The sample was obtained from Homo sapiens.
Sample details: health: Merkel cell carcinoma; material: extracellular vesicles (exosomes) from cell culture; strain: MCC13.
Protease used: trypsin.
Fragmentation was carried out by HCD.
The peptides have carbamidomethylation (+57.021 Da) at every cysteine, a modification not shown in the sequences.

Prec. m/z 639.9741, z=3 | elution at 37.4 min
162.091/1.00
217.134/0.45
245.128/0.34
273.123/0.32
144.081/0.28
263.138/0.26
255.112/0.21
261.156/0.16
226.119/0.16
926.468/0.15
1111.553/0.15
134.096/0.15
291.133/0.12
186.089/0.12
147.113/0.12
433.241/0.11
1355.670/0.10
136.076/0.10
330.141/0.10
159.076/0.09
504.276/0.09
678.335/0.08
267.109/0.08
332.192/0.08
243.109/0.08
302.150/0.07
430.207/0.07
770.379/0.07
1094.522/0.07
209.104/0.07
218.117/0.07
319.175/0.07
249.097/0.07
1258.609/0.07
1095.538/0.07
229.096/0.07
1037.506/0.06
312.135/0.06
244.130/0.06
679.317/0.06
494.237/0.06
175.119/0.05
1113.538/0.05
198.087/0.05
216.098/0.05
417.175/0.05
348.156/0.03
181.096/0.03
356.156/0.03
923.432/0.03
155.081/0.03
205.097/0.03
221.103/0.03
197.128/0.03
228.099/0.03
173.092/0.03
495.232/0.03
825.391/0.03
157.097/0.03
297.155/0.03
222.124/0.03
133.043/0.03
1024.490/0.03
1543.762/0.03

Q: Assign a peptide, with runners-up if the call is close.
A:
- [+42.0106]-FTGSQPFGQGVEHATANK (almost certain, 99%)

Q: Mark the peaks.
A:
| m/z | ion |
|---|---|
| 162.091 | a1 |
| 217.134 | PF-CO internal |
| 245.128 | PF internal |
| 273.123 | b2-H2O |
| 263.138 | a2 |
| 261.156 | y2 |
| 226.119 | QP internal |
| 926.468 | y9 |
| 1111.553 | y11 |
| 291.133 | b2 |
| 186.089 | GQ internal |
| 147.113 | y1 |
| 433.241 | y4 |
| 1355.670 | y13 |
| 330.141 | b3-H2O |
| 159.076 | TG internal |
| 504.276 | y5 |
| 678.335 | y13²⁺ |
| 267.109 | EH internal |
| 332.192 | y3 |
| 243.109 | GQG internal |
| 302.150 | PFG internal |
| 430.207 | QPFG internal |
| 770.379 | y7 |
| 1094.522 | y11-NH3 |
| 209.104 | HA internal |
| 249.097 | EH-H2O internal |
| 1258.609 | y12 |
| 1037.506 | y10-NH3 |
| 244.130 | y2-NH3 |
| 198.087 | SQ-H2O internal |
| 216.098 | SQ internal |
| 417.175 | b4-H2O |
| 348.156 | b3 |
| 155.081 | AT-H2O internal |
| 205.097 | FG internal |
| 173.092 | AT internal |
| 157.097 | GV internal |

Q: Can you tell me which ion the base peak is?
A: You are looking at a1 at m/z 162.091, which corresponds to the first residue (F), charge 1+, minus CO.